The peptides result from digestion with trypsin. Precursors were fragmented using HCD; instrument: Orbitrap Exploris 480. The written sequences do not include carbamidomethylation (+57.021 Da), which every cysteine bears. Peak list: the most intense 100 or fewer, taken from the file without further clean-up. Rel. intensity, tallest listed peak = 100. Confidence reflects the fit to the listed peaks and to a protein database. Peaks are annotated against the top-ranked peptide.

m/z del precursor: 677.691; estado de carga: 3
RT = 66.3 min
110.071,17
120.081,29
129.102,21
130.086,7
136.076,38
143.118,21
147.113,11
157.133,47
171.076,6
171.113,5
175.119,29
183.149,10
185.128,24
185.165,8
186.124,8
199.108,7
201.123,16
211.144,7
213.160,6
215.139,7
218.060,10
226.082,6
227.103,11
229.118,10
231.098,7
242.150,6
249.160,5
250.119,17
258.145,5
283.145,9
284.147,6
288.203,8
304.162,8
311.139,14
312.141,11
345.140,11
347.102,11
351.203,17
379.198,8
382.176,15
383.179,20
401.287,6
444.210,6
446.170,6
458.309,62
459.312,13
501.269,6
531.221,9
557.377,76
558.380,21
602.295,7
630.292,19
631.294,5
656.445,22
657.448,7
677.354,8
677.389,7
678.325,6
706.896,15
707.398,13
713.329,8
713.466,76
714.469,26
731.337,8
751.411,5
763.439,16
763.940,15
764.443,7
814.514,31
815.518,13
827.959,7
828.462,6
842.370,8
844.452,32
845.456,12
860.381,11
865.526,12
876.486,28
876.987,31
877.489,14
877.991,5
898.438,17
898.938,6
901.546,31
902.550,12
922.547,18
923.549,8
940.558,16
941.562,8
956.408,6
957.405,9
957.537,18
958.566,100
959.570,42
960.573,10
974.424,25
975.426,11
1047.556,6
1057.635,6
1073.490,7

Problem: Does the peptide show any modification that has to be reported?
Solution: No reportable modification.

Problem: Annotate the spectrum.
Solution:
* 175.119 = y1 +R
* 288.203 = y2 +L
* 401.287 = y3 +L
* 458.309 = y4 +G
* 557.377 = y5 +V
* 656.445 = y6 +V
* 713.466 = y7 +G
* 814.514 = y8 +T
* 901.546 = y9 +S
* 958.566 = y10 +G
* 1057.635 = y11 +V
* 185.128 = b2 +AL
* 242.150 = b3 +G
* 531.221 = b5 +CE
* 630.292 = b6 +V
* 731.337 = b7 +T
* 860.381 = b8 +E
* 974.424 = b9 +N
* 1073.490 = b10 +V
* 940.558 = y10-H2O
* 713.329 = b7-H2O
* 842.370 = b8-H2O
* 956.408 = b9-H2O
* 957.405 = b9-NH3
* 157.133 = a2
* 602.295 = a6
* 143.118 = int(LG-CO)
* 171.113 = int(LG)
* 201.123 = int(VT)
* 218.060 = int(GC)
* 229.118 = int(EV)
* 231.098 = int(TE)
* 258.145 = int(TGV)
* 345.140 = int(TEN)
* 347.102 = int(GCE)
* 444.210 = int(VTEN)
* 446.170 = int(GCEV)
* 459.312 = y4 13C
* 558.380 = y5 13C
* 631.294 = b6 13C
* 657.448 = y6 13C
* 714.469 = y7 13C
* 815.518 = y8 13C
* 902.550 = y9 13C
* 941.562 = y10-H2O 13C
* 959.570 = y10 13C
* 960.573 = y10 13C2
* 975.426 = b9 13C

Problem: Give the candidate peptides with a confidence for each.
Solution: ALGCEVTENVGSTGVVGLLR - secure, 99%

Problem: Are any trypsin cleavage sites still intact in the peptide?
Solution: No, none.